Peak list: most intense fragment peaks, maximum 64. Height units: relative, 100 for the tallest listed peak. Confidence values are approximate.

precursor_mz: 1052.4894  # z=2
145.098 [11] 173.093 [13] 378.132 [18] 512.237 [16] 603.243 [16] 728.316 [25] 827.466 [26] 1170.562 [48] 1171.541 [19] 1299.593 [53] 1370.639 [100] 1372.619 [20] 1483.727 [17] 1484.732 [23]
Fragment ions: 512.237 y4, 728.316 y6, 1170.562 y10, 1299.593 y11, 1370.639 y12, 1483.727 y13, 173.093 b2, 603.243 b6-H2O, 145.098 a2, 378.132 internal-FDD, 1484.732 y13 iso1
Candidates: {"TAFDDAIAELDTLSEDSYK": "90%"}
Chemical formula: C91H138N20O37; Monoisotopic mass: 2102.9532 Da; Error: +5.3 ppm; Matched intensity: 84%; Cleavages seen: 7 of 18; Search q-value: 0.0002; Protein: 14-3-3-like protein (fttB, P54632); Stretches of unproven order: T1-A2, F3-A6, L10-L13, S14-E15, D16-K19

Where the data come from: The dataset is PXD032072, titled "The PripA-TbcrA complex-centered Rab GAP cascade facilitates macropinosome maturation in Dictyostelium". The sample under study is from Dictyostelium discoideum. The proteins were cleaved with trypsin. MS instrument: Q Exactive | fragmentation: HCD.